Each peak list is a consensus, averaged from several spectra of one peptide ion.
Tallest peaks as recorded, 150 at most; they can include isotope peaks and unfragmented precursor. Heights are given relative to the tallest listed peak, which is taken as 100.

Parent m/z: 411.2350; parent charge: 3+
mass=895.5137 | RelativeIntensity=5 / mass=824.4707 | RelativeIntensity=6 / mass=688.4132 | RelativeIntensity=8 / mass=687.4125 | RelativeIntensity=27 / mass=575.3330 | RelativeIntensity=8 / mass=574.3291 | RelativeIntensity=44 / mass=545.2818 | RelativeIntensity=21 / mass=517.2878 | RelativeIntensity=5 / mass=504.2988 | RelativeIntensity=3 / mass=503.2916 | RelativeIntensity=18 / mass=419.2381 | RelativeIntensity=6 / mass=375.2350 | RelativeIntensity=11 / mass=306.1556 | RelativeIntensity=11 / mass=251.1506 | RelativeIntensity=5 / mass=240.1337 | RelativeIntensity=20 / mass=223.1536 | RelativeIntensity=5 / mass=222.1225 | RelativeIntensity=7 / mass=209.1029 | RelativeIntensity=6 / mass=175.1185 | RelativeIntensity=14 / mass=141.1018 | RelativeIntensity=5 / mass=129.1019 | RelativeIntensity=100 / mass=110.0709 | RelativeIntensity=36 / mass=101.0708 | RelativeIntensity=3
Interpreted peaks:
  175.1185 y1
  375.2350 y3
  503.2916 y4
  574.3291 y5
  687.4125 y6
  824.4707 y7
  895.5137 y8
  240.1337 b2
  545.2818 b5
  222.1225 b2-H2O
  517.2878 a5
  209.1029 int AH
  223.1536 int HL-CO
  251.1506 int HL
  306.1556 int PAH
  419.2381 int PAHL
  101.0708 imm Q
  110.0709 imm H
  504.2988 y4 isotope
  575.3330 y5 isotope
  688.4132 y6 isotope
Best candidate: E[Glu->pyro-Glu]KPAHLAQSIR
Match confidence: secure, 99%
Monoisotopic mass: 1230.6833 Da
Protein: Putative glucose-6-phosphate 1-epimerase (yeaD, P39173)
Position in protein: 280-290
Residues whose order the peaks leave open: E1-K2, S9-I10

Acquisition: The analysed material came from Escherichia coli. Fragmented using HCD.